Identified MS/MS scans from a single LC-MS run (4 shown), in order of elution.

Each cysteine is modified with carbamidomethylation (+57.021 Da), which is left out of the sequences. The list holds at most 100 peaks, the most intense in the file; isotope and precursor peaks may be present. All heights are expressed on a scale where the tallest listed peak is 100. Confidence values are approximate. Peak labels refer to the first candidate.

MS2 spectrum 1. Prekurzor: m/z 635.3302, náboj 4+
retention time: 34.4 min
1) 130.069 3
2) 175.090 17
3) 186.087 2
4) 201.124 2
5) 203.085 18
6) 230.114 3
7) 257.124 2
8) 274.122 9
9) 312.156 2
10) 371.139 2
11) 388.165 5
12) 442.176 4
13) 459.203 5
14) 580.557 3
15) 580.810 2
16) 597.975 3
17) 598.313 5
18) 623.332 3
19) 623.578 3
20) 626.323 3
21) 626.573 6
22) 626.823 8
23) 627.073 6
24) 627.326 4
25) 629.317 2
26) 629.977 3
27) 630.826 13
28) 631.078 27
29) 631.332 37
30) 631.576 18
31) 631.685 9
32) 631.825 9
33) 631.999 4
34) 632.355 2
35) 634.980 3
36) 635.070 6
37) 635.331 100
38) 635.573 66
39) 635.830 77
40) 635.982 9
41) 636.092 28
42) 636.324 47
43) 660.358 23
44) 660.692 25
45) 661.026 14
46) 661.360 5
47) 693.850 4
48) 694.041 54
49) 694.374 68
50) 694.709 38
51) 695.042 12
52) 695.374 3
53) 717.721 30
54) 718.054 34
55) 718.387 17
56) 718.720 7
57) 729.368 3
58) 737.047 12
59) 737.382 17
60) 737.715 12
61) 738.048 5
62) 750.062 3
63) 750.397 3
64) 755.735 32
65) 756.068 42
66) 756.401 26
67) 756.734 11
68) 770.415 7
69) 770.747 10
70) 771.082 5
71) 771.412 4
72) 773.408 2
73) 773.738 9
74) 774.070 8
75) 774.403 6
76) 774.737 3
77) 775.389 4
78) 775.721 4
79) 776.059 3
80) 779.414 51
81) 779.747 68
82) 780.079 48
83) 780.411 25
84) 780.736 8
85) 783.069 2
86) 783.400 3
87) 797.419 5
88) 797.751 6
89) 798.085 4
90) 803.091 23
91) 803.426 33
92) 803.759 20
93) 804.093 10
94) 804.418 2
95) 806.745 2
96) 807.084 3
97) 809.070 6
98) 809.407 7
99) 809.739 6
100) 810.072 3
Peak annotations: 660.358 [y18(3+)] | 694.041 [y19(3+)] | 717.721 [y20(3+)] | 755.735 [y21(3+)] | 779.414 [y22(3+)] | 803.091 [y23(3+)] | 203.085 [b2] | 274.122 [b3] | 388.165 [b4] | 459.203 [b5] | 371.139 [b4-NH3] | 442.176 [b5-NH3] | 175.090 [a2] | 630.826 [precursor-H2O(4+)] | 631.078 [precursor-NH3(4+)] | 635.331 [precursor(4+)] | 186.087 [internal AN] | 201.124 [internal SI] | 230.114 [internal ATG] | 257.124 [internal AAN] | 631.332 [precursor-NH3(4+) 13C] | 660.692 [y18(3+) 13C] | 661.026 [y18(3+) 13C2] | 661.360 [y18(3+) 13C3] | 694.374 [y19(3+) 13C] | 694.709 [y19(3+) 13C2] | 695.042 [y19(3+) 13C3] | 718.054 [y20(3+) 13C] | 718.387 [y20(3+) 13C2] | 718.720 [y20(3+) 13C3] | 756.068 [y21(3+) 13C] | 756.401 [y21(3+) 13C2] | 756.734 [y21(3+) 13C3] | 779.747 [y22(3+) 13C] | 780.079 [y22(3+) 13C2] | 780.411 [y22(3+) 13C3] | 803.426 [y23(3+) 13C] | 803.759 [y23(3+) 13C2] | 804.093 [y23(3+) 13C3]
Proposed sequence: MAANATSGRPPSIALRQPEATGWR
Posterior probability: 90%

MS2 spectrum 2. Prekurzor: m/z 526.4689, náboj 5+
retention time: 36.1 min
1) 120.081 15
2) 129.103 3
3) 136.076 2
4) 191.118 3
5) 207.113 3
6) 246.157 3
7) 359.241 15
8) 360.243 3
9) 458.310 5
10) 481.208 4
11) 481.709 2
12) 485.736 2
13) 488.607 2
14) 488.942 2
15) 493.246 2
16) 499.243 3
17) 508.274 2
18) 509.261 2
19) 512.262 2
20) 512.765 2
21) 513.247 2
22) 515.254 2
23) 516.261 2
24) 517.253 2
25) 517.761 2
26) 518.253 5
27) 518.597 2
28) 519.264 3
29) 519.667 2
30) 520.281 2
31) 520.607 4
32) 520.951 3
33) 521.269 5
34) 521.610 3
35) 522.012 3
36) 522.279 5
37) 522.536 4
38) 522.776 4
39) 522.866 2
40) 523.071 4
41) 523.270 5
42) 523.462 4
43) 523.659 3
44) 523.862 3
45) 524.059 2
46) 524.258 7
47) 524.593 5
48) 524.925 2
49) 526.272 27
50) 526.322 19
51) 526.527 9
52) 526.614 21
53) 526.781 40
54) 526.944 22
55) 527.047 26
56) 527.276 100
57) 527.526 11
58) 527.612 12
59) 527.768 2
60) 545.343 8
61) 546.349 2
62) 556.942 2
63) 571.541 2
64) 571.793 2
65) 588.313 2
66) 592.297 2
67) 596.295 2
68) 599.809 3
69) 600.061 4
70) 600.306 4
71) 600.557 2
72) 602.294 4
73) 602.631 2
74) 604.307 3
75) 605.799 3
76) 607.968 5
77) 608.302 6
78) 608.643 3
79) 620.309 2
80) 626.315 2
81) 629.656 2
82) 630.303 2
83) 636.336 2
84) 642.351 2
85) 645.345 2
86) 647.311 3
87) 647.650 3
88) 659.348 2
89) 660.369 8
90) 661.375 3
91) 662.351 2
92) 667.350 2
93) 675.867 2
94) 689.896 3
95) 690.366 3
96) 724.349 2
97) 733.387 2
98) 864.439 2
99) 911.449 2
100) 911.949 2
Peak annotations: 246.157 [y2] | 359.241 [y3] | 458.310 [y4] | 545.343 [y5] | 660.369 [y6] | 517.253 [b4] | 481.208 [b8(2+)] | 524.258 [b14(3+)] | 911.449 [b17(2+)] | 607.968 [b17(3+)] | 724.349 [b20(3+)] | 642.351 [y6-H2O] | 521.269 [y10-NH3(2+)] | 499.243 [b4-H2O] | 523.071 [precursor-NH3(5+)] | 120.081 [immonium F] | 360.243 [y3 13C] | 481.709 [b8(2+) 13C] | 523.270 [precursor-NH3(5+) 13C] | 524.593 [b14(3+) 13C] | 524.925 [b14(3+) 13C2] | 546.349 [y5 13C] | 608.302 [b17(3+) 13C] | 661.375 [y6 13C] | 911.949 [b17(2+) 13C]
Proposed sequence: EHHINTDNPSLKSPPPGFDSVIAR
Posterior probability: 99%

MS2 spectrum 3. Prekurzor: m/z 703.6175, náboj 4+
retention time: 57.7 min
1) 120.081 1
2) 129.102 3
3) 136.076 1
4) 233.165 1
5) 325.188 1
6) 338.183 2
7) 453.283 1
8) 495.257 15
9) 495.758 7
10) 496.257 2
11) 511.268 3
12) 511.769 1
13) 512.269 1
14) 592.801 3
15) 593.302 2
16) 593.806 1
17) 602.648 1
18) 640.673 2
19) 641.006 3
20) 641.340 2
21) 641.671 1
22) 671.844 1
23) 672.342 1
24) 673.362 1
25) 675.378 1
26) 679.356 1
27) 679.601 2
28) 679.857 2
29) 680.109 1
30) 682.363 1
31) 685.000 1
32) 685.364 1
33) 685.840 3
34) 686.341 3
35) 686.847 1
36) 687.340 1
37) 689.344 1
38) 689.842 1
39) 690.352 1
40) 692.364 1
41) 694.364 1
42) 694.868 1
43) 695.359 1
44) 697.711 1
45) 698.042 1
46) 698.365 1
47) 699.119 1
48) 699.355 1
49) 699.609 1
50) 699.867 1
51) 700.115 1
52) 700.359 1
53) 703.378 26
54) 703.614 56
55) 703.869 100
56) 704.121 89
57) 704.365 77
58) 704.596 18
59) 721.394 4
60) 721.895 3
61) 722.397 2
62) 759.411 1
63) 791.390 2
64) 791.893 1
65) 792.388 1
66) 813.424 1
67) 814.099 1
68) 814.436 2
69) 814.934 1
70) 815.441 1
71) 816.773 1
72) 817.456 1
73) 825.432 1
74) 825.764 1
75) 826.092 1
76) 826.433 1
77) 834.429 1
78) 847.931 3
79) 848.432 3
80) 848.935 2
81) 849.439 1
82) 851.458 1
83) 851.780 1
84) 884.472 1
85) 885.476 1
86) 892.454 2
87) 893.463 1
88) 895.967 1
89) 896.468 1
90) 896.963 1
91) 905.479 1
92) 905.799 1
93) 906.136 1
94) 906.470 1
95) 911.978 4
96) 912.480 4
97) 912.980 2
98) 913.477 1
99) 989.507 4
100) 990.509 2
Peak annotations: 338.183 [y2] | 892.454 [y8] | 989.507 [y9] | 495.257 [y9(2+)] | 721.394 [y13(2+)] | 814.436 [y14(2+)] | 895.967 [y15(2+)] | 905.479 [y23(3+)] | 679.356 [y23(4+)] | 884.472 [b8] | 511.268 [b9(2+)] | 592.801 [b10(2+)] | 685.840 [b11(2+)] | 791.390 [b13(2+)] | 847.931 [b14(2+)] | 911.978 [b15(2+)] | 640.673 [b16(3+)] | 825.432 [b22(3+)] | 699.119 [precursor-H2O(4+)] | 699.355 [precursor-NH3(4+)] | 703.614 [precursor(4+)] | 325.188 [internal PNL] | 453.283 [internal PNLK] | 120.081 [immonium F] | 136.076 [immonium Y] | 495.758 [y9(2+) 13C] | 496.257 [y9(2+) 13C2] | 511.769 [b9(2+) 13C] | 512.269 [b9(2+) 13C2] | 593.302 [b10(2+) 13C] | 593.806 [b10(2+) 13C2] | 641.006 [b16(3+) 13C] | 641.340 [b16(3+) 13C2] | 641.671 [b16(3+) 13C3] | 679.601 [y23(4+) 13C] | 679.857 [y23(4+) 13C2] | 680.109 [y23(4+) 13C3] | 686.341 [b11(2+) 13C] | 686.847 [b11(2+) 13C2] | 699.609 [precursor-NH3(4+) 13C] | 703.869 [precursor(4+) 13C] | 704.121 [precursor(4+) 13C2] | 721.895 [y13(2+) 13C] | 722.397 [y13(2+) 13C2] | 791.893 [b13(2+) 13C] | 792.388 [b13(2+) 13C2] | 814.934 [y14(2+) 13C] | 815.441 [y14(2+) 13C2] | 825.764 [b22(3+) 13C] | 826.092 [b22(3+) 13C2] | 826.433 [b22(3+) 13C3] | 848.432 [b14(2+) 13C] | 848.935 [b14(2+) 13C2] | 849.439 [b14(2+) 13C3] | 885.476 [b8 13C] | 893.463 [y8 13C] | 896.468 [y15(2+) 13C] | 896.963 [y15(2+) 13C2] | 912.480 [b15(2+) 13C] | 912.980 [b15(2+) 13C2] | 913.477 [b15(2+) 13C3] | 990.509 [y9 13C]
Proposed sequence: PPAVQMLFHYWPNLKPPGAISEYR
Posterior probability: 99%

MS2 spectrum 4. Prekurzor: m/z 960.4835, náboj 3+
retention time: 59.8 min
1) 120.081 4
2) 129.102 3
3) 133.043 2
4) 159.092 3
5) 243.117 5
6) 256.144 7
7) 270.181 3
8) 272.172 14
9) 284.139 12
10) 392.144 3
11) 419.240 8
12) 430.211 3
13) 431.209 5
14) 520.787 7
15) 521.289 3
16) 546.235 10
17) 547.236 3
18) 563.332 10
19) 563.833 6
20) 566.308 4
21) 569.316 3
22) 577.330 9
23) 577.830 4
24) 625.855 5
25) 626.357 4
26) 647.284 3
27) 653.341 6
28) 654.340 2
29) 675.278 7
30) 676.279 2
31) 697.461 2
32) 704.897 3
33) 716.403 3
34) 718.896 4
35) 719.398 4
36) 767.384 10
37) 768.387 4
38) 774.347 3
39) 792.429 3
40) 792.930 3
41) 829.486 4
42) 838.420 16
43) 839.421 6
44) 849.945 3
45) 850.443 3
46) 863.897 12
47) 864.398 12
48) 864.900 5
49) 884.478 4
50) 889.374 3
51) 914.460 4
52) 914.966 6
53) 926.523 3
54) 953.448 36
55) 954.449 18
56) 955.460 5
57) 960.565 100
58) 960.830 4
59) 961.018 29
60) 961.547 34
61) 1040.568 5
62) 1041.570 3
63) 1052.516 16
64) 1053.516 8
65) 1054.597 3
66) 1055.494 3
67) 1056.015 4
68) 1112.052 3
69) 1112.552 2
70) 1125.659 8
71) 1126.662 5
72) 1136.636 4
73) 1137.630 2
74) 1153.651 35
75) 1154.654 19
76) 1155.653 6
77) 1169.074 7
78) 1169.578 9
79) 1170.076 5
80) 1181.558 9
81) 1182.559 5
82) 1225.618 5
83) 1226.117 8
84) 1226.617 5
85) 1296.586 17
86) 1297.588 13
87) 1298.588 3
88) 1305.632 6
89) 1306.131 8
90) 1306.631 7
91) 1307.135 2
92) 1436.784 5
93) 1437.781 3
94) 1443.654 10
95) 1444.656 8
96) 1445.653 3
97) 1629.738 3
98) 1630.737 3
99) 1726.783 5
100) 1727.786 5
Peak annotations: 272.172 [y2] | 419.240 [y3] | 566.308 [y4] | 653.341 [y5] | 767.384 [y6] | 838.420 [y7] | 953.448 [y8] | 1052.516 [y9] | 1181.558 [y10] | 1296.586 [y11] | 1443.654 [y12] | 1629.738 [y13] | 1726.783 [y14] | 863.897 [y14(2+)] | 1112.052 [y18(2+)] | 1169.074 [y19(2+)] | 1225.618 [y20(2+)] | 1305.632 [y21(2+)] | 270.181 [b3] | 430.211 [b4] | 926.523 [b8] | 1040.568 [b9] | 520.787 [b9(2+)] | 1153.651 [b10] | 577.330 [b10(2+)] | 625.855 [b11(2+)] | 1436.784 [b12] | 718.896 [b12(2+)] | 792.429 [b13(2+)] | 849.945 [b14(2+)] | 914.460 [b15(2+)] | 129.102 [a2] | 1125.659 [a10] | 256.144 [internal PW-CO] | 284.139 [internal PW] | 392.144 [internal FDE] | 431.209 [internal PWF] | 546.235 [internal PWFD] | 675.278 [internal PWFDE] | 774.347 [internal PWFDEV] | 120.081 [immonium F] | 133.043 [immonium C(cam)] | 159.092 [immonium W] | 521.289 [b9(2+) 13C] | 547.236 [internal PWFD 13C] | 577.830 [b10(2+) 13C] | 626.357 [b11(2+) 13C] | 654.340 [y5 13C] | 676.279 [internal PWFDE 13C] | 719.398 [b12(2+) 13C] | 768.387 [y6 13C] | 792.930 [b13(2+) 13C] | 839.421 [y7 13C] | 850.443 [b14(2+) 13C] | 864.398 [y14(2+) 13C] | 864.900 [y14(2+) 13C2] | 914.966 [b15(2+) 13C] | 954.449 [y8 13C] | 955.460 [y8 13C2] | 1041.570 [b9 13C] | 1053.516 [y9 13C] | 1112.552 [y18(2+) 13C] | 1126.662 [a10 13C] | 1154.654 [b10 13C] | 1155.653 [b10 13C2] | 1169.578 [y19(2+) 13C] | 1170.076 [y19(2+) 13C2] | 1182.559 [y10 13C] | 1226.117 [y20(2+) 13C] | 1226.617 [y20(2+) 13C2] | 1297.588 [y11 13C] | 1298.588 [y11 13C2] | 1306.131 [y21(2+) 13C] | 1306.631 [y21(2+) 13C2] | 1307.135 [y21(2+) 13C3] | 1437.781 [b12 13C] | 1444.656 [y12 13C] | 1445.653 [y12 13C2] | 1630.737 [y13 13C] | 1727.786 [y14 13C]
Proposed sequence: VGLCLNLRNLPWFDEVDANSFFPR
Posterior probability: 99%

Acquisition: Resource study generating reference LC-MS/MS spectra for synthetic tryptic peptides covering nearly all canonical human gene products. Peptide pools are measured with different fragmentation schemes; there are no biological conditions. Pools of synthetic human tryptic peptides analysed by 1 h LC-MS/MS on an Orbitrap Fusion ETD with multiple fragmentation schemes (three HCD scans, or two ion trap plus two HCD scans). Sample conditions: run type: standard. The spectra were recorded with HCD fragmentation. Sample: chemically synthesised peptides.